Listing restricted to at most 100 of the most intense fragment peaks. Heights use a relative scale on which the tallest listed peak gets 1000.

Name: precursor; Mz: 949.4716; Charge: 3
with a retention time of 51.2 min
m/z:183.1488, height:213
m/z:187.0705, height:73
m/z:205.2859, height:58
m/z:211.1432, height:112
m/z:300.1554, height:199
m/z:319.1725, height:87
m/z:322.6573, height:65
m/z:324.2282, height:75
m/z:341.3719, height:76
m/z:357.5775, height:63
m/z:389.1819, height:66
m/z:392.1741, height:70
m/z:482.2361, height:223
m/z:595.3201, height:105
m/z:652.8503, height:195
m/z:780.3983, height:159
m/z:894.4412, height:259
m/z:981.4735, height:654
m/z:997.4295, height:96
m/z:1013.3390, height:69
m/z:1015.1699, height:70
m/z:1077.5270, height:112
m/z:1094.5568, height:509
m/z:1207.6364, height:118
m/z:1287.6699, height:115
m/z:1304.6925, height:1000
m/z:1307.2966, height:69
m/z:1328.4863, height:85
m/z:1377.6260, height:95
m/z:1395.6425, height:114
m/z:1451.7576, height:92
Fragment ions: PI-CO internal at 183.1488, b2 at 187.0705, PI internal at 211.1432, b3 at 300.1554, y3 at 319.1725, PIL internal at 324.2282, PYQ internal at 389.1819, y4 at 482.2361, y5 at 595.3201, y12 2+ at 652.8503, y7 at 780.3983, y8 at 894.4412, y9 at 981.4735, y10-NH3 at 1077.5270, y10 at 1094.5568, y11 at 1207.6364, y12-NH3 at 1287.6699, y12 at 1304.6925, b13-H2O at 1377.6260, b13 at 1395.6425, y13 at 1451.7576
Possible sequences:
#1 EGLVFSTSGPYQEFPILSNGQIYSGR: fairly confident
Elemental formula: C129H192N32O41
Monoisotopic mass: 2845.3923 Da
Precursor mass error: +0.2 ppm
Share of listed intensity explained: 86%
Bond coverage: 12 of 25
Protein: Guanyl-specific ribonuclease-like protein (CTHT_0000350, G0RXT8)
Residues: 83-108
Observed mass: 2845.393 Da
Residues whose order the peaks leave open: E1-G2, V4-E13, G20-Q21, S24-R26

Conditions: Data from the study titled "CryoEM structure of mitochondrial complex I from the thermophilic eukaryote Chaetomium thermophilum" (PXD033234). Organism(s): Thermochaetoides thermophila. Experimental condition: material: purified mitochondrial complex I. Proteins were cut into peptides with trypsin. The peptide ions were fragmented by HCD; the mass spectrometer was Orbitrap Fusion Lumos.